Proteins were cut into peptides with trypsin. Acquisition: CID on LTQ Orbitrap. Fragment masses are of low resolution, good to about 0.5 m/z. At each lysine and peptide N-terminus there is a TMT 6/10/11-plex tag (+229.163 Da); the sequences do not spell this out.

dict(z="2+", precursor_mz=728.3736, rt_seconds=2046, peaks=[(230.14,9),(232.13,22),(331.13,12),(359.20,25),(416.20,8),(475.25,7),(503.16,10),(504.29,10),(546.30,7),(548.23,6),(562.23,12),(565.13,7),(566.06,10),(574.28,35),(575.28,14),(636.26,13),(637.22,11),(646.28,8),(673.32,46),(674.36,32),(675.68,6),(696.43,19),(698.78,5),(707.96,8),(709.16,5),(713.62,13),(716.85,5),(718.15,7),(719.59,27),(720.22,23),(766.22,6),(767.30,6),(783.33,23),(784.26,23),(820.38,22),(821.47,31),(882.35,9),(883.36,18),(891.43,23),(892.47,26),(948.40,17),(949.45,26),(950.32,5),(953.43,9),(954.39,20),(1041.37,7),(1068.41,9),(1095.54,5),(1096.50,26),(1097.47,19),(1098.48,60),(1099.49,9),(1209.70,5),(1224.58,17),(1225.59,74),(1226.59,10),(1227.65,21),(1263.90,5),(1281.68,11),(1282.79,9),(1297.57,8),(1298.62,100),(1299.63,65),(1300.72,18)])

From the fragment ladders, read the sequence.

Converting the precursor at m/z 728.3736 (2+) to neutral mass gives 1454.733 Da.

From a start of water plus a proton (19.018), the y ions read from the C-terminal end:
y2 232.13: +213.11 = a gap (could be G + R, or N + V, in either order)
y? 565.13: +333.00 = a gap (could be F + W, or M(+15.99) + W, in either order)
y? 636.26: +71.13 = A
y? 783.33: +147.07 = F
y? 882.35: +99.02 = V
y? 953.43: +71.08 = A
y? 1097.47: +144.04 = a gap (could be G + S, in either order)
What remains between the final y ion and the whole peptide (MH+)? 358.27 = E with the terminal +229.16

b ladder from the N-terminus, baseline proton = 1.007:
b1 359.20: +358.19 = E with the terminal +229.16
b2 416.20: +57.00 = G
b3 503.16: +86.96 = S
b4 574.28: +71.12 = A
b5 673.32: +99.04 = V
b6 820.38: +147.06 = F
b7 891.43: +71.05 = A
b8 948.40: +56.97 = G
b9 1095.54: +147.14 = F
b10 1224.58: +129.04 = E
b11 1281.68: +57.10 = G
Going from the last b ion to the whole peptide (MH+ minus water): 156.05 = R

Spectrum assigned to EGSAVFAGFEGR (calc. 1454.736 Da).

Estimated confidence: 0.99
Annotated peaks: y2 (232.13), y5 (565.13), y6 (636.26), y7 (783.33), y8 (882.35), y9 (953.43), y11 (1097.47), b1 (359.20), b2 (416.20), b3 (503.16), b4 (574.28), b5 (673.32), b6 (820.38), b7 (891.43), b8 (948.40), b9 (1095.54), b10 (1224.58), b11 (1281.68), y5-NH3 (548.23), y7-NH3 (766.22), a1 (331.13), a3 (475.25), a4 (546.30), p-H2O^2 (719.59), b4 iso1 (575.28), b11 iso1 (1282.79)